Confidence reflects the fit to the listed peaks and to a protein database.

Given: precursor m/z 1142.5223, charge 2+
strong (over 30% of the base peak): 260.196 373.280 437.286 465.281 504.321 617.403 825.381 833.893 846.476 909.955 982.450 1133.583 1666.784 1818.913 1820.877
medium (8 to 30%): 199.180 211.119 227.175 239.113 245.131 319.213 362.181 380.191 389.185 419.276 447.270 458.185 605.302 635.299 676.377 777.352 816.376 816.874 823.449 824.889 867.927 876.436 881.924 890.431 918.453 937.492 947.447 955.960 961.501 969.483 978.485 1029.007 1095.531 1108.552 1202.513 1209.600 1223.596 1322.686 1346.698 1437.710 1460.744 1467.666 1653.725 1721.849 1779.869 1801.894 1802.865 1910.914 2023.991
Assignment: SIMGLEGEDEGAISM(ox)LSDNTAK, 90%
Mods: oxidation on M15
Molecular formula: C92H154N24O39S2
Theoretical neutral mass: 2283.0246 Da
Precursor mass error: +2.4 ppm
Share of listed intensity explained: 9%
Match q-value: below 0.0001
Source protein: Sec1 family domain-containing protein 1 (Scfd1, Q8BRF7)
Protein positions: 357-378
Species: Mus musculus
Order not fixed by the main ion series: S1-G4, L5-E6, G7-E8, D9-E10, G11-A12, S14-L16, S17-K22
Identified fragments:
982.450  y9
1653.725  y16
1223.596  y12
635.299  y6
1095.531  y10
918.453  y9-64
1467.666  y14
389.185  b4
Apparently also in the isolation window: IITHPNFNGNTLDNDIMLIK/2 at m/z 1142.09, with b2 227.175, y2 260.196, y3 373.280, b4 465.281, y4 504.321, y5 617.403, b6 676.377, b7 823.449, y7 846.476, b8 937.492, y8 961.501, b10 1108.552, b11 1209.600, b12 1322.686, y12 1346.698, b13 1437.710, y13 1460.744, b15 1666.784, y15 1721.849, b16 1779.869, y16 1818.913, b17 1910.914, b18 2023.991

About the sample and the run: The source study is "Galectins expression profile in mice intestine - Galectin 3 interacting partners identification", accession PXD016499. The sample was sourced from Mus musculus. Experimental condition: strain: C57BL/6; material: jejunum enterocytes. Protease: trypsin. The technique used to fragment the peptides was HCD.